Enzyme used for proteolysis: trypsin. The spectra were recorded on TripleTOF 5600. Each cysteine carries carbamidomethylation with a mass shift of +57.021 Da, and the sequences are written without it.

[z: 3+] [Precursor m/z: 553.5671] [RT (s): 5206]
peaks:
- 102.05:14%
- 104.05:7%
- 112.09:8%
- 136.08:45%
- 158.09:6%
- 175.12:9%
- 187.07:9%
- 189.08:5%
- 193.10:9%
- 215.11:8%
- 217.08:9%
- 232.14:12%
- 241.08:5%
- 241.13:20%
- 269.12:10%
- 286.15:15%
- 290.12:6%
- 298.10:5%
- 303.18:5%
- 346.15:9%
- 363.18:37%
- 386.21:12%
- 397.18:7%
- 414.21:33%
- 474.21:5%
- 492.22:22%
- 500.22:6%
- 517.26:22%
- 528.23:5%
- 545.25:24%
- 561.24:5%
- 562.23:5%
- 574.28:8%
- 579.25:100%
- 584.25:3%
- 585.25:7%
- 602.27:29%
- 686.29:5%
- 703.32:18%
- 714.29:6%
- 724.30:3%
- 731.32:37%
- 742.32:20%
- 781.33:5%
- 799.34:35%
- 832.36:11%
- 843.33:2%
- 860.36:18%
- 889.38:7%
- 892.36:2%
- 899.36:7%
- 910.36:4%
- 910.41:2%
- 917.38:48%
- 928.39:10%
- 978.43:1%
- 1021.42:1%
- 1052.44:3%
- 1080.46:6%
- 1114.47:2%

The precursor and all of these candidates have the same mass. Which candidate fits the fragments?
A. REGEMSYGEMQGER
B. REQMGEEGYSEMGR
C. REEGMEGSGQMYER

Option B.

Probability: 0.99
Labelled peaks:
m/z 175.12: y1
m/z 232.14: y2
m/z 363.18: y3
m/z 492.22: y4
m/z 579.25: y5
m/z 742.32: y6
m/z 799.34: y7
m/z 928.39: y8
m/z 1114.47: y10
m/z 286.15: b2
m/z 414.21: b3
m/z 545.25: b4
m/z 602.27: b5
m/z 731.32: b6
m/z 860.36: b7
m/z 917.38: b8
m/z 1080.46: b9
m/z 714.29: b12^2+
m/z 158.09: y1-NH3
m/z 215.11: y2-NH3
m/z 346.15: y3-NH3
m/z 474.21: y4-H2O
m/z 561.24: y5-H2O
m/z 562.23: y5-NH3
m/z 724.30: y6-H2O
m/z 781.33: y7-H2O
m/z 910.36: y8-H2O
m/z 269.12: b2-NH3
m/z 397.18: b3-NH3
m/z 528.23: b4-NH3
m/z 584.25: b5-H2O
m/z 585.25: b5-NH3
m/z 843.33: b7-NH3
m/z 899.36: b8-H2O
m/z 386.21: a3
m/z 517.26: a4
m/z 574.28: a5
m/z 703.32: a6
m/z 832.36: a7
m/z 1052.44: a9
m/z 187.07: int GE
m/z 217.08: int SE
m/z 102.05: imm(E)
m/z 104.05: imm(M)
m/z 112.09: imm(R-NH3)
m/z 136.08: imm(Y)